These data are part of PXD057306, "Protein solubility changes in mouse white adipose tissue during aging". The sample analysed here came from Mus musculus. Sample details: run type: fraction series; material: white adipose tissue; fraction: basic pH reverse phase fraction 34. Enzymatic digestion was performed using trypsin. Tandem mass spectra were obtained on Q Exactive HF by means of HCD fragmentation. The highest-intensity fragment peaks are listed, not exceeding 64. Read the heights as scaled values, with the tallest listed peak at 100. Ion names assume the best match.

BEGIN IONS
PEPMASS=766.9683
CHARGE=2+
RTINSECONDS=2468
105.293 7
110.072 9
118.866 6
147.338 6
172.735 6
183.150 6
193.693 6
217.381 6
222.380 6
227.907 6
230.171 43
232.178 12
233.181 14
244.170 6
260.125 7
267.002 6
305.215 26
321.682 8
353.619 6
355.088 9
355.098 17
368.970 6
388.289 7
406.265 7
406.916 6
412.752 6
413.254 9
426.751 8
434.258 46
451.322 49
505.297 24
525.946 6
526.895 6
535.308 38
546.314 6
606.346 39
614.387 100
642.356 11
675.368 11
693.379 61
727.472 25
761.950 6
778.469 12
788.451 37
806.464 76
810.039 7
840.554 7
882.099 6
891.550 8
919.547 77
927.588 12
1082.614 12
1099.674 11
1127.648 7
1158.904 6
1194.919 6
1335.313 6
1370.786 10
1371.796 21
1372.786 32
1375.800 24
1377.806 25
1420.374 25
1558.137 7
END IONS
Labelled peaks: 260.125 -> int. TAS; 305.215 -> intact tag; 406.265 -> a1; 434.258 -> b1; 451.322 -> y1; 535.308 -> b2; 606.346 -> b3; 614.387 -> y2; 675.368 -> b4-H2O; 693.379 -> b4; 727.472 -> y3; 778.469 -> a5; 788.451 -> b5-H2O; 806.464 -> b5; 840.554 -> y4; 891.550 -> a6; 919.547 -> b6; 927.588 -> y5; 1082.614 -> b7; 1099.674 -> y7
Rank 1: [+304.2071]-ETASLIYK[+304.2071] - 0.99
PTMs: a TMTpro tag on the N-terminus and a TMTpro tag on K8
Elemental formula: C58[13C]14H119N11[15N]4O20
Theoretical neutral mass: 1531.9107 Da
Share of listed intensity explained: 58%
Source protein: Gamma-glutamyl hydrolase (Ggh, Q9Z0L8)
Position in protein: 291-298
Organism: Mus musculus
Neutral mass: 1531.922 Da
Order not fixed by the main ion series: none